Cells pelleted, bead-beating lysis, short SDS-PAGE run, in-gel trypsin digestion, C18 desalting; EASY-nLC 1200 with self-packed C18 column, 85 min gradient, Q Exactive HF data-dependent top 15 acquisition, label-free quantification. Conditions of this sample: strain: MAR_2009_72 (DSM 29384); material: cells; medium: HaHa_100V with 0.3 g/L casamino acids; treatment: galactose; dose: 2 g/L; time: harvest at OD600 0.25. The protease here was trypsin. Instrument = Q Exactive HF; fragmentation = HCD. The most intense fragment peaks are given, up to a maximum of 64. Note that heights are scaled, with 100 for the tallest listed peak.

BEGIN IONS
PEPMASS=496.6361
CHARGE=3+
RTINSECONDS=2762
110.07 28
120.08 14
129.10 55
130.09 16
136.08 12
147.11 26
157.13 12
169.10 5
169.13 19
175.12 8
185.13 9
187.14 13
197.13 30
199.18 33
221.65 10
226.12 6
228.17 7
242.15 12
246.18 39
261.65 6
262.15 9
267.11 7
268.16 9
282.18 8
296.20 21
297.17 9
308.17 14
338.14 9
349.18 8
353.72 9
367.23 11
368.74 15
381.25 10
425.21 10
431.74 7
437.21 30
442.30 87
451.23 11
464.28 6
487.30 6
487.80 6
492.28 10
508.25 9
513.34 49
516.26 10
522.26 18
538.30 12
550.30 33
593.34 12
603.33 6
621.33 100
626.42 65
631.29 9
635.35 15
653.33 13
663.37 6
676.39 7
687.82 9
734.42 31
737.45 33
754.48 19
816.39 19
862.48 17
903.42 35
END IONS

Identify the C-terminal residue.
Lysine, written K.

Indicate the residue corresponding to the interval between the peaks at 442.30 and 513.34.
Delta = 71.04; match: alanine (A) (residue mass 71.04).

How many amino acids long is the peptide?
14 residues.

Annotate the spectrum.
y1 +K 147.11, y2 +V 246.18, y4 +PV 442.30, y4(2+) 221.65, y5 +A 513.34, y6 +L 626.42, y7 +Q 754.48, b3 +VAH 308.17, b4 +E 437.21, b5 +I 550.30, b6 +A 621.33, b7 +L 734.42, b8 +Q 862.48, b8(2+) 431.74, y1-H2O 129.10, y1-NH3 130.09, y2-H2O 228.17, y7-NH3 737.45, b6-H2O 603.33, a6 593.34, IA-CO internal 157.13, AP internal 169.10, PV-CO internal 169.13, IA internal 185.13, PV internal 197.13, LQ internal 242.15, HE internal 267.11, APV internal 268.16, LAP internal 282.18, PVV internal 296.20, AHE internal 338.14, APVV internal 367.23, LAPV internal 381.25, AHEI internal 451.23, immonium H 110.07

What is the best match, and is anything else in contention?
VAHEIALQLAPVVK, 0.99

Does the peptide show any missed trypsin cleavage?
No site was missed.

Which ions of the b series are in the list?
b3, b4, b5, b6, b7 and b8.